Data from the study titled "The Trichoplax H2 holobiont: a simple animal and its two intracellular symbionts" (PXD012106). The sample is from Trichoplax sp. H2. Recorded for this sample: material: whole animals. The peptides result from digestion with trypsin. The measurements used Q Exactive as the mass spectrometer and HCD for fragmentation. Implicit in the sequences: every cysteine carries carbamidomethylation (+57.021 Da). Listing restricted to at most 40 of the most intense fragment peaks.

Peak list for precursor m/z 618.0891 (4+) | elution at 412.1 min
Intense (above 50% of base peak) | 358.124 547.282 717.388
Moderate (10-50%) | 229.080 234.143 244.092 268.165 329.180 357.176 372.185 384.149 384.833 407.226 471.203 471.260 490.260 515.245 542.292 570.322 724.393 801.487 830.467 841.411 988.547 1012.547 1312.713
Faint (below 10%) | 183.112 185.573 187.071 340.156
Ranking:
1. ATLNAVTAAQAIGGEISALVAGANASK - probable
Modifications: none
Elemental formula: C105H181N31O37
Precursor error: +1.5 ppm
Matched intensity: 65%
Protein match: Electron transfer flavoprotein subunit alpha (TRIADDRAFT_63743, B3RRS3)
Observed mass: 2468.327 Da
Order not fixed by the main ion series: A1-A5, T7-A11, I12-I16, S17-A18, V20-A21, A23-A25, S26-K27
Labelled peaks: 547.282 y6 | 717.388 y8 | 570.322 b6 | 988.547 y11 | 724.393 b8-H2O | 244.092 internal GGE | 329.180 internal TLN | 407.226 y9-NH3++ | 471.260 b5 | 1012.547 b11 | 234.143 y2 | 372.185 internal TAAQ | 830.467 y9 | 357.176 internal IGGE | 268.165 b3-H2O | 490.260 y5 | 187.071 internal GE